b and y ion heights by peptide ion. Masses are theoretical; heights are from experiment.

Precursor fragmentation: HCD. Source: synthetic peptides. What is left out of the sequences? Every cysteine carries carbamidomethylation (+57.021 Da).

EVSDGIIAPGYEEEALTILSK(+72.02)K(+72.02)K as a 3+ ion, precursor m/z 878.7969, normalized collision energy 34
147.113	38	y(1)
229.118	35	b(2)
316.150	27	b(3)
347.229	47	y(2)
547.345	32	y(3)
601.283	18	b(6)
634.377	88	y(4)
747.461	100	y(5)
785.404	19	b(8)
860.545	39	y(6)
925.493	18	y(15)(2+)
961.593	75	y(7)
1074.677	15	y(8)
1145.714	22	y(9)

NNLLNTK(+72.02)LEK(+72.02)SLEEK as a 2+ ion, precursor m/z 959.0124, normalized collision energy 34
147.113	12	y(1)
229.093	45	b(2)
276.155	4	y(2)
342.177	43	b(3)
518.282	6	y(4)
605.314	12	y(5)
788.427	3	y(12)(2+)
805.430	12	y(6)
934.473	100	y(7)
1047.557	62	y(8)
1247.673	9	y(9)
1348.721	9	y(10)
1462.764	15	y(11)
1575.848	10	y(12)

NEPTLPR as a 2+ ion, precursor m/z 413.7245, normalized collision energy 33
175.119	79	y(1)
272.172	7	y(2)
292.182	15	y(5)(2+)
385.256	6	y(3)
486.303	9	y(4)
583.356	100	y(5)

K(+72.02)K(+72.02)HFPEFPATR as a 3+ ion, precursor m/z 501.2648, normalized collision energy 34
175.119	17	y(1)
201.123	3	b(2)(2+)
222.632	26	y(4)(2+)
269.653	1	b(3)(2+)
276.167	6	y(2)
296.166	3	y(5)(2+)
343.187	3	b(4)(2+)
347.204	18	y(3)
391.713	4	b(5)(2+)
401.239	8	b(2)
409.214	5	y(7)(2+)
444.257	100	y(4)
456.235	12	b(6)(2+)
538.298	38	b(3)
591.325	27	y(5)
685.367	28	b(4)
720.367	9	y(6)
817.420	13	y(7)
911.462	16	b(6)
1058.531	2	b(7)

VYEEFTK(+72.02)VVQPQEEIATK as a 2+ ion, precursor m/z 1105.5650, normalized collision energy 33
147.113	48	y(1)
248.160	15	y(2)
263.139	42	b(2)
319.198	18	y(3)
561.324	25	y(5)
915.478	100	y(8)
1142.605	48	y(10)
1241.674	30	y(11)

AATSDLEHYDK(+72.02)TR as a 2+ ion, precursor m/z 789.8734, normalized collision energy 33
143.081	21	b(2)
175.119	23	y(1)
244.129	18	b(3)
276.167	8	y(2)
446.188	13	b(5)
446.220	37	y(6)(2+)
476.283	44	y(3)
510.741	5	y(7)(2+)
559.272	4	b(6)
567.283	18	y(8)(2+)
591.310	30	y(4)
624.796	17	y(9)(2+)
652.294	2	b(11)(2+)
668.312	27	y(10)(2+)
688.315	6	b(7)
718.836	55	y(11)(2+)
754.373	77	y(5)
825.374	10	b(8)
891.432	100	y(6)
988.437	5	b(9)
1020.474	73	y(7)
1103.464	9	b(10)
1133.559	38	y(8)
1248.585	30	y(9)
1303.580	3	b(11)
1335.618	33	y(10)
1436.665	13	y(11)

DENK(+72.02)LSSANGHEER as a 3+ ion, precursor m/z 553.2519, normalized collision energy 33
175.119	48	y(1)
245.077	50	b(2)
285.635	6	y(4)(2+)
304.162	29	y(2)
314.146	8	y(5)(2+)
359.120	19	b(3)
371.167	18	y(6)(2+)
406.686	22	y(7)(2+)
433.204	24	y(3)
450.202	39	y(8)(2+)
493.718	100	y(9)(2+)
550.260	67	y(10)(2+)
559.236	40	b(4)
570.263	26	y(4)
627.284	46	y(5)
650.318	18	y(11)(2+)
707.339	10	y(12)(2+)
741.327	42	y(6)
742.318	23	b(13)(2+)
812.365	34	y(7)
846.384	10	b(7)
899.397	47	y(8)
917.421	9	b(8)
986.429	83	y(9)
1099.513	38	y(10)